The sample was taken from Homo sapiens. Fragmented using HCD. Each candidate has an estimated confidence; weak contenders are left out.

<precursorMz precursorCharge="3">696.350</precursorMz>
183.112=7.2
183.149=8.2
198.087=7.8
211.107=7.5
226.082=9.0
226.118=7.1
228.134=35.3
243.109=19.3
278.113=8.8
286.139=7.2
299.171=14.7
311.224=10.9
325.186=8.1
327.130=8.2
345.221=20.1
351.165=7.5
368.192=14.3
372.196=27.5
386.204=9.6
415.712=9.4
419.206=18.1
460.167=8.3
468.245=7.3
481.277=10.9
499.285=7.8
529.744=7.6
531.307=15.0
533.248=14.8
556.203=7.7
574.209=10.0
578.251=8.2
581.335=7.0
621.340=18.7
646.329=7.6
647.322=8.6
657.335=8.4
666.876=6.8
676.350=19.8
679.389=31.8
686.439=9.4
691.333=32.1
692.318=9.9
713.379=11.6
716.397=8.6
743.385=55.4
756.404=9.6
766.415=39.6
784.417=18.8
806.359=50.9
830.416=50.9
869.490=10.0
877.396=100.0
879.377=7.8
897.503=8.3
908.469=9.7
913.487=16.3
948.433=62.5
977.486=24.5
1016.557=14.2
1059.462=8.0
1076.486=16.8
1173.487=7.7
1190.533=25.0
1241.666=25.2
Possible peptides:
#1 LNASIVDAINQAADC(+57.02)WGIR (99%)
Modifications: carbamidomethylation on C15
Molecular formula: C89H143N27O29S
Calculated monoisotopic mass: 2086.0266 Da
Matched intensity: 49%
Source protein: Stomatin-like protein 2, mitochondrial (STOML2, Q9UJZ1)
Organism: Homo sapiens
Precursor neutral mass: 2086.028 Da
Labelled peaks:
* 877.396 = y7+
* 948.433 = y8+
* 806.359 = y6+
* 766.415 = b8-H2O+
* 228.134 = b2+
* 691.333 = y5+
* 1190.533 = y10+
* 345.221 = y3+
* 243.109 = NQ internal
* 784.417 = b8+
* 1076.486 = y9+
* 531.307 = y4+
* 299.171 = b3+
* 368.192 = b4-H2O+
* 713.379 = b7+
* 481.277 = b5-H2O+
* 386.204 = b4+
* 897.503 = b9+
* 1059.462 = y9-NH3+
* 499.285 = b5+
* 529.744 = y9-H2O++
* 211.107 = b2-NH3+
* 286.139 = VDA internal